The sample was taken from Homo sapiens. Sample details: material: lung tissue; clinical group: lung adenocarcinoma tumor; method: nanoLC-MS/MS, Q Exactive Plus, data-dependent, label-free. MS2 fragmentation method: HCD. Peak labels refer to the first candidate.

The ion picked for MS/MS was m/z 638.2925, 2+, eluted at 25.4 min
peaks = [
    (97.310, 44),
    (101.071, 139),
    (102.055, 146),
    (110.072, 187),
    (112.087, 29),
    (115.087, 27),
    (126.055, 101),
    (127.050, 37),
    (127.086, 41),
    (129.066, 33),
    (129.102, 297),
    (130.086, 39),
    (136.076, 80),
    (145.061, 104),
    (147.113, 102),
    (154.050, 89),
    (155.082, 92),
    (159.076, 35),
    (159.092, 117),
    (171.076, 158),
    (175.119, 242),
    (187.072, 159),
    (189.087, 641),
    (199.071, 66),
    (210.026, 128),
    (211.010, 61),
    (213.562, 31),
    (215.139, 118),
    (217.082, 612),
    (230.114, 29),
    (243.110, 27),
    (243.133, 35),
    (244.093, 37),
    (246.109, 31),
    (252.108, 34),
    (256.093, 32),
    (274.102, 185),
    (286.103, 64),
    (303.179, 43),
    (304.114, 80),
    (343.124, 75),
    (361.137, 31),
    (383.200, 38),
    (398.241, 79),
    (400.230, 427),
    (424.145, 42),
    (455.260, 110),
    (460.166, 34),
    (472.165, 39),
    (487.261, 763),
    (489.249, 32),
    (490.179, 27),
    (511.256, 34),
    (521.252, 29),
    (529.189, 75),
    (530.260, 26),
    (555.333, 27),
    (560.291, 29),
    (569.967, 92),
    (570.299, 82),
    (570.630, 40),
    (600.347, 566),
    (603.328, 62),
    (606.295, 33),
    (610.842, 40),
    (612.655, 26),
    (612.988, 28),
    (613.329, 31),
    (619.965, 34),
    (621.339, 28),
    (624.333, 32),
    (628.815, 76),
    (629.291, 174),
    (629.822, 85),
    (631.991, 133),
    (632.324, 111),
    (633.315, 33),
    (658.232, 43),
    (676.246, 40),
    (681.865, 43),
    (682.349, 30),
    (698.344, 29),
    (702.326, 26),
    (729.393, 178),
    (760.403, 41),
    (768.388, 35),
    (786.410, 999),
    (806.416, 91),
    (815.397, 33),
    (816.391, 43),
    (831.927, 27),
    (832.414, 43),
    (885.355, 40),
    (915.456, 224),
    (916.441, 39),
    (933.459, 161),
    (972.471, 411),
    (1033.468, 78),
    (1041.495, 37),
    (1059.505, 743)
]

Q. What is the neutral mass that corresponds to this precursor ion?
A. In daltons, 1274.570, from (m/z − 1.00728) × 2.

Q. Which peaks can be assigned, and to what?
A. 175.12 [y1], 303.18 [y2], 400.23 [y3], 487.26 [y4], 600.35 [y5], 729.39 [y6], 786.41 [y7], 915.46 [y8], 972.47 [y9], 1059.51 [y10], 530.26 [y10++], 217.08 [b2], 304.11 [b3], 361.14 [b4], 490.18 [b5], 676.25 [b7], 383.20 [y3-NH3], 1041.50 [y10-H2O], 521.25 [y10-H2O++], 199.07 [b2-H2O], 286.10 [b3-H2O], 343.12 [b4-H2O], 472.17 [b5-H2O], 529.19 [b6-H2O], 658.23 [b7-H2O], 189.09 [a2], 629.29 [p-H2O++], 127.05 [int(SG-H2O)], 145.06 [int(SG)], 159.08 [int(GE-CO)], 187.07 [int(GE)], 215.14 [int(EI-CO)], 243.13 [int(EI)], 244.09 [int(GEG)], 256.09 [int(ESG-H2O)], 274.10 [int(ESG)], 101.07 [imm(Q)], 102.06 [imm(E)], 112.09 [imm(R-NH3)]

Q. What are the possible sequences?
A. SESGEGEISPQR (confidence 99%)